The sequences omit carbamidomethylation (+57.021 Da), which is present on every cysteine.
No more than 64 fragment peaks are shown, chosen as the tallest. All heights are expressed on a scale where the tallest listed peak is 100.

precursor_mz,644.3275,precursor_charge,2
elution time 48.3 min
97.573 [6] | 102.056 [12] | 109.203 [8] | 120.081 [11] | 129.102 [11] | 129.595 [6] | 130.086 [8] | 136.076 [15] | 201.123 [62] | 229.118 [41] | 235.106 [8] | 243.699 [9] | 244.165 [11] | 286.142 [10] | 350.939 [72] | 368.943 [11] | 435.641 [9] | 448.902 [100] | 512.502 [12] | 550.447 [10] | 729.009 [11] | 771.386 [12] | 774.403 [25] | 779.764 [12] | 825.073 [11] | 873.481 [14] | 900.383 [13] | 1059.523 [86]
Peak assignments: y6 (774.403), y7 (873.481), y9 (1059.523), b2 (229.118), b3 (286.142), y1-H2O (129.102), y1-NH3 (130.086), a2 (201.123), imm E (102.056), imm Y (136.076)
Top hit: VEGEVYSYLTK 90%
Molecular formula: C59H90N12O20; Theoretical neutral mass: 1286.6394 Da; Precursor error: +0.8 ppm; Backbone bonds with an ion: 4 of 10; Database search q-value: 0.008; Source protein: PiggyBac transposable element-derived protein domain-containing protein (GSPATT00013493001, A0D4S9); Protein's organism: Paramecium tetraurelia; Order not shown by the fragments: V1-E2, Y6-K11

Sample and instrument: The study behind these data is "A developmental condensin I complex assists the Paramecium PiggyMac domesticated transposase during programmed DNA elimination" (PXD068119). organism=Paramecium tetraurelia. The study asks how the Paramecium PiggyMac (Pgm) domesticated transposase and its PgmL partners are targeted during programmed DNA elimination. Proximity labelling proteomes of Pgm and PgmL4a revealed condensin I subunits, and immunoprecipitations of a developmental condensin tested its physical links to the cleavage machinery. Proteins were subjected to digestion with trypsin. Mass spectrometer: timsTOF Pro 2.